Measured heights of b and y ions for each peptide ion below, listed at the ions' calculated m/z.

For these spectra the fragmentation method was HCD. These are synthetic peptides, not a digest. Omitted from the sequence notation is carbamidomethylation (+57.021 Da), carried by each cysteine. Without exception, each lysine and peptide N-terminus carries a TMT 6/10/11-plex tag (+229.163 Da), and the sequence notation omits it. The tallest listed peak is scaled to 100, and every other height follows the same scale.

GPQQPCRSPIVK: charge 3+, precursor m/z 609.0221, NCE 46
287.192 55.0 [b1]
343.244 3.0 [y4^2]
376.276 96.0 [y1]
384.244 9.0 [b2]
475.344 79.0 [y2]
512.303 84.0 [b3]
527.277 16.0 [b7^2]
570.793 8.0 [b8^2]
588.428 17.0 [y3]
593.352 11.0 [y8^2]
619.319 5.0 [b9^2]
640.362 100.0 [b4]
675.861 7.0 [b10^2]
685.481 64.0 [y4]
769.937 4.0 [y11^2]
772.513 24.0 [y5]
897.445 9.0 [b6]
1185.698 5.0 [y8]
1441.815 5.0 [y10]

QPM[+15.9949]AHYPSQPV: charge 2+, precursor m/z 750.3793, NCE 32
118.086 5.7 [y1]
215.139 100.0 [y2]
343.198 9.4 [y3]
358.229 45.3 [b1]
405.710 71.7 [b5^2]
487.242 73.6 [b6^2]
527.282 50.9 [y5]
535.768 9.4 [b7^2]
579.284 26.4 [b8^2]
602.317 32.1 [b3]
643.313 79.2 [b9^2]
673.354 24.5 [b4]
690.346 20.8 [y6]
810.413 67.9 [b5]
973.476 86.8 [b6]
1157.561 5.7 [b8]
1285.620 11.3 [b9]

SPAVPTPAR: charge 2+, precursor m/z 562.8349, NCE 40
175.119 92.0 [y1]
246.156 3.0 [y2]
317.202 100.0 [b1]
343.209 20.0 [y3]
414.255 1.0 [b2]
444.257 2.0 [y4]
485.292 46.0 [b3]
541.309 39.0 [y5]
584.361 62.0 [b4]
640.378 4.0 [y6]
681.413 2.0 [b5]
711.415 4.0 [y7]
782.461 12.0 [b6]
808.468 40.0 [y8]
950.551 4.0 [b8]

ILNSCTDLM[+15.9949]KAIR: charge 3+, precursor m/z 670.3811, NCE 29
175.119 27.0 [y1]
288.203 3.0 [y2]
343.254 19.0 [b1]
358.753 3.0 [y4^2]
359.240 3.0 [y3]
456.338 8.0 [b2]
488.812 100.0 [y6^2]
546.326 3.0 [y7^2]
570.381 6.0 [b3]
596.850 2.0 [y8^2]
657.413 6.0 [b4]
720.381 3.0 [y10^2]
777.402 9.0 [y11^2]
817.444 4.0 [b5]
825.952 5.0 [b10^2]
833.945 20.0 [y12^2]
861.470 6.0 [b11^2]
918.012 15.0 [b12^2]
1033.519 31.0 [b7]

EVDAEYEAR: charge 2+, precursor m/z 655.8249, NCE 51
175.119 73.0 [y1]
246.156 37.0 [y2]
359.213 49.0 [b1]
375.199 4.0 [y3]
458.281 14.0 [b2]
538.262 11.0 [y4]
573.308 100.0 [b3]
644.345 33.0 [b4]
667.305 1.0 [y5]
738.342 12.0 [y6]
773.388 23.0 [b5]
853.369 1.0 [y7]
936.451 1.0 [b6]
952.437 1.0 [y8]

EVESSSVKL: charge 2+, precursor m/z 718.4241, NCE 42
359.213 100.0 [b1]
458.281 31.0 [b2]
489.360 39.0 [y2]
587.324 35.0 [b3]
588.428 10.0 [y3]
652.877 6.0 [b8^2]
674.356 16.0 [b4]
675.460 9.0 [y4]
761.388 16.0 [b5]
848.420 24.0 [b6]
849.524 7.0 [y6]
947.488 10.0 [b7]
978.567 8.0 [y7]
1077.635 8.0 [y8]

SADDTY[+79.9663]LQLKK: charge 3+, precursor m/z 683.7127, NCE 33
317.202 22.0 [b1]
367.270 25.0 [y2^2]
376.276 56.0 [y1]
388.239 13.0 [b2]
423.812 33.0 [y3^2]
487.842 25.0 [y4^2]
503.266 68.0 [b3]
544.384 13.0 [y5^2]
618.293 64.0 [b4]
665.899 7.0 [y6^2]
716.422 100.0 [y7^2]
719.341 10.0 [b5]
733.534 14.0 [y2]
773.936 63.0 [y8^2]
831.449 15.0 [y9^2]
837.431 36.0 [b10^2]
846.618 11.0 [y3]
866.968 16.0 [y10^2]
962.371 9.0 [b6]
974.676 6.0 [y4]
1075.455 5.0 [b7]
1203.513 7.0 [b8]

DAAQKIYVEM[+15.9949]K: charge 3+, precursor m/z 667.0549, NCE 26
345.197 23.7 [b1]
376.215 2.1 [y4^2]
376.276 15.5 [y1]
416.234 8.2 [b2]
457.746 2.1 [y5^2]
486.798 35.1 [b5^2]
523.311 18.6 [y2]
543.340 100.0 [b6^2]
615.330 10.3 [b4]
624.871 93.8 [b7^2]
652.354 34.0 [y3]
674.405 72.2 [b8^2]
692.917 8.2 [y7^2]
738.927 52.6 [b9^2]
751.422 21.7 [y4]
756.947 9.3 [y8^2]
792.465 13.4 [y9^2]
812.444 14.4 [b10^2]
827.984 27.8 [y10^2]
914.485 27.8 [y5]
972.588 3.1 [b5]
1027.570 7.2 [y6]

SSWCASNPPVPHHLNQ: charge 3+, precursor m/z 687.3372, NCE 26
147.076 6.0 [y1]
261.119 6.0 [y2]
373.191 6.0 [y6^2]
511.262 13.0 [y4]
519.778 100.0 [y9^2]
576.799 8.0 [y10^2]
590.314 6.0 [b3]
745.374 24.0 [y6]
750.344 14.0 [b4]
821.381 18.0 [b5]
908.413 11.0 [b6]
941.495 32.0 [y8]
957.468 9.0 [b15^2]
1022.456 46.0 [b7]
1038.548 33.0 [y9]